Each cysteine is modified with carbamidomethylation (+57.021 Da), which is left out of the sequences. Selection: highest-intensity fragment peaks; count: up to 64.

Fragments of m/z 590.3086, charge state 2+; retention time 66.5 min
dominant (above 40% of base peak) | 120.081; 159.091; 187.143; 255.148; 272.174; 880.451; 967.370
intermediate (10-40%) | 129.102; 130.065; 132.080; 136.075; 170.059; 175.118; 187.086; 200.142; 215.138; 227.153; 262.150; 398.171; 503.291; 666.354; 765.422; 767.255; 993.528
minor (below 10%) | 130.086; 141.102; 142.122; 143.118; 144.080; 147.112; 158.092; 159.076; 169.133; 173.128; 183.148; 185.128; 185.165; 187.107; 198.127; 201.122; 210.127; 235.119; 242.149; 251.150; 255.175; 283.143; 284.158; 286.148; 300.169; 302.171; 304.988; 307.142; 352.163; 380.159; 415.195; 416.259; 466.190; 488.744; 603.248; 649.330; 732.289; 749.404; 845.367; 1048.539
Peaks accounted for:
880.451  y7
272.174  a2
159.091  imm W
666.354  y5
765.422  y6
175.118  y1
993.528  y8
503.291  y4
136.075  imm Y
173.128  int SL-CO
415.195  b3
286.148  y2-NH3
201.122  int SL
300.169  b2
158.092  y1-NH3
649.330  y5-NH3
416.259  y3
242.149  int LQ
Call: WIDVYSLQR (0.99)
Formula: C55H82N14O15
Monoisotopic mass: 1178.6084 Da
Mass error: -4.9 ppm
Bond coverage: 7 of 8
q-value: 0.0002
Species: Mus musculus
Measured neutral mass: 1178.603 Da

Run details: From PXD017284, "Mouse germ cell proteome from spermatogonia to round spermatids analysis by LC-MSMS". The sample analysed here came from Mus musculus. The sample: material: male germ cells; fraction: fraction 4. The sample was digested using trypsin. Precursors were fragmented using HCD; instrument: Q Exactive HF.